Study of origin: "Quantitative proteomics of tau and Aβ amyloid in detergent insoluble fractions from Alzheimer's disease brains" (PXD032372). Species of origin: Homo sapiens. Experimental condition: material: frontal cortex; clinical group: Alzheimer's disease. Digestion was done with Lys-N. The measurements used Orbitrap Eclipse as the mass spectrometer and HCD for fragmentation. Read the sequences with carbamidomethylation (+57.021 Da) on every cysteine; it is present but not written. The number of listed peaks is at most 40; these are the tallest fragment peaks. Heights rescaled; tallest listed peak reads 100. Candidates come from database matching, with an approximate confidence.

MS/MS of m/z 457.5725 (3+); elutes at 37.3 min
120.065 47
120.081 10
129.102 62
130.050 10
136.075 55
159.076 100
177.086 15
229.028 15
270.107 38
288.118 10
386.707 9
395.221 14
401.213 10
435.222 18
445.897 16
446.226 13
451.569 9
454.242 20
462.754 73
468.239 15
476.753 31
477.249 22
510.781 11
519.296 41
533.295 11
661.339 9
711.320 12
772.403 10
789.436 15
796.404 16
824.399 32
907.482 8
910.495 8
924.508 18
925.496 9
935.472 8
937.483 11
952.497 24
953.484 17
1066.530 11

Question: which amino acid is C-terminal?
That is threonine (T).

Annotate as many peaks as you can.
120.065: y1, 136.075: imm(Y), 159.076: y2-H2O, 177.086: y2, 288.118: y3-H2O, 386.707: b6-NH3^2, 395.221: b6^2, 451.569: parent-H2O^3, 468.239: b7-NH3^2, 476.753: b7^2, 533.295: b8^2, 772.403: b6-NH3, 789.436: b6, 924.508: a7, 935.472: b7-NH3, 952.497: b7

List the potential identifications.
KLNRYNYIEGT
ID confidence: very strong

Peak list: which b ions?
b6, b7 and b8.

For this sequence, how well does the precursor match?
The calculated value is m/z 457.5736, and the resulting error is -2.4 ppm.

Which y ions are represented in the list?
y1 and y2.